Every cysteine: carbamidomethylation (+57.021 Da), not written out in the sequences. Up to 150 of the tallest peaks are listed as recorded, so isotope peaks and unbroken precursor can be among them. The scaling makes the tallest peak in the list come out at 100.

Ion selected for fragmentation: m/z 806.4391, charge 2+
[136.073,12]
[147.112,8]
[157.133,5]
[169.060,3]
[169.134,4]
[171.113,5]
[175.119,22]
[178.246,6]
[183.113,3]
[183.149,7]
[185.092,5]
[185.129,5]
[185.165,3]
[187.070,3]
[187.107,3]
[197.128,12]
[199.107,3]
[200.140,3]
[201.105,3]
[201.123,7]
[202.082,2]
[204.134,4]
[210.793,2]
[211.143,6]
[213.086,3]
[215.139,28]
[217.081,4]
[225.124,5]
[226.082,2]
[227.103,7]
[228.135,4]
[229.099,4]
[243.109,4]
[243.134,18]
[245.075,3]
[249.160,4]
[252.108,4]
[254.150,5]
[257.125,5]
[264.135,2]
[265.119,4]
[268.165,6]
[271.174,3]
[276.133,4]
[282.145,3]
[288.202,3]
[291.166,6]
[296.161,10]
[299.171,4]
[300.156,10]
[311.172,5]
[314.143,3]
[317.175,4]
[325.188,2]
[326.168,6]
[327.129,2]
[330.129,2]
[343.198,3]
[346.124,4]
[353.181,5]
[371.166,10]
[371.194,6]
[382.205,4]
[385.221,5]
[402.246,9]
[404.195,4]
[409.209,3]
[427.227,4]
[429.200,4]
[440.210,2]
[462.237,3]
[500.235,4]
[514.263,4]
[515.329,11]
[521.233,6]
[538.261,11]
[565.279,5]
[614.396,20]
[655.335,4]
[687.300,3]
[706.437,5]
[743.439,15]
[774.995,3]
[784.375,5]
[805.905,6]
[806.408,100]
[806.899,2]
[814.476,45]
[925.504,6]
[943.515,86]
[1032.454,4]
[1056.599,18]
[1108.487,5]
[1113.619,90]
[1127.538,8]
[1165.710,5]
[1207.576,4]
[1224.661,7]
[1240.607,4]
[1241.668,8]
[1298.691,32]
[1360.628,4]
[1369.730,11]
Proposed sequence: ELAGQGIEAEVINLR
Conf.: almost certain
Modified residues: none; Theoretical neutral mass: 1610.8628 Da; Bond coverage: 13 of 14; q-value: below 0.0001; Neutral mass: 1610.864 Da; Residues whose order the peaks leave open: E1-L2
Matched peaks: 175.119 y1, 288.202 y2, 402.246 y3, 515.329 y4, 614.396 y5, 743.439 y6, 814.476 y7, 943.515 y8, 1056.599 y9, 1113.619 y10, 1241.668 y11, 1298.691 y12, 1369.730 y13, 243.134 b2, 371.194 b4, 271.174 y2-NH3, 385.221 y3-NH3, 925.504 y8-H2O, 1224.661 y11-NH3, 225.124 b2-H2O, 296.161 b3-H2O, 353.181 b4-H2O, 538.261 b6-H2O, 215.139 a2, 343.198 a4, 157.133 LA-CO internal, 171.113 GI internal, 185.129 LA internal, 200.140 IN-CO internal, 228.135 IN internal, 243.109 GQG internal, 257.125 AGQ internal, 282.145 GIE-H2O internal, 299.171 QGI internal, 300.156 GIE internal, 314.143 AGQG internal, 330.129 EAE internal

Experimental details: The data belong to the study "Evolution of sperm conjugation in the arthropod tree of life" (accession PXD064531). Conditions of this sample: organism: Cuerna striata; material: spermatostyles (pooled from several males); extract: SDS-PAGE gel slice, in-gel tryptic digest; fraction: gel slice 2. The digesting enzyme was trypsin. Acquisition was done on Orbitrap Fusion Lumos.